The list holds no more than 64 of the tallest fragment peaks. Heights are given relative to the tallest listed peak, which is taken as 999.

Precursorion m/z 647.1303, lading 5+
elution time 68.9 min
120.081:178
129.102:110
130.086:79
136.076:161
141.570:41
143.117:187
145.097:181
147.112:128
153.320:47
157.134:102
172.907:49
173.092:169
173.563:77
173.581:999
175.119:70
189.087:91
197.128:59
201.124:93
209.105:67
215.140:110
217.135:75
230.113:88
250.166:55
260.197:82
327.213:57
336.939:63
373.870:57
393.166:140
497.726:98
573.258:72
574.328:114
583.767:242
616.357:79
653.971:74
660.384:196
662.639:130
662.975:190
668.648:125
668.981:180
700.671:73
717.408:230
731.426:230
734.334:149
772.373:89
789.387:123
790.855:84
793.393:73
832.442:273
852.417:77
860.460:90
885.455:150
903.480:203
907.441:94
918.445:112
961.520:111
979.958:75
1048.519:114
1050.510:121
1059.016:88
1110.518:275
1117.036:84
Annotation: y1-H2O = 129.102, y1-NH3 = 130.086, imm. Y = 136.076, a2 = 145.097, y1 = 147.112, b2 = 173.092, y2 = 260.197, b10(2+) = 583.767, y5 = 616.357, b18(3+) = 668.648, b18(3+)+i = 668.981, y6 = 717.408, b13(2+) = 734.334, b14(2+) = 790.855, y7 = 832.442, y8-H2O = 885.455, y8 = 903.480, b19-NH3(2+) = 1050.510, b19(2+) = 1059.016
Peptide call: TAVIDHHNYDVSDLGQHTLIVADTENLLK
Probability correct: 0.90
Theoretical neutral mass: 3230.6208 Da | Explained intensity: 35% | Protein match: Dolichyl-diphosphooligosaccharide--protein glycosyltransferase 48 kDa subunit (Ddost, O54734) | Observed mass: 3230.615 Da

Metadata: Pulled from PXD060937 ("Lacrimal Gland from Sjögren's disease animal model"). Source organism: Mus musculus. The sample: material: lacrimal gland; strain: NOR/LtJ (NOD-derived); health: Sjögren's disease model (dry eye); time: 38 weeks of age; extract: urea lysate, S-Trap tryptic digest. The digesting enzyme was trypsin. Fragment spectra were generated by HCD and measured on Orbitrap Fusion ETD.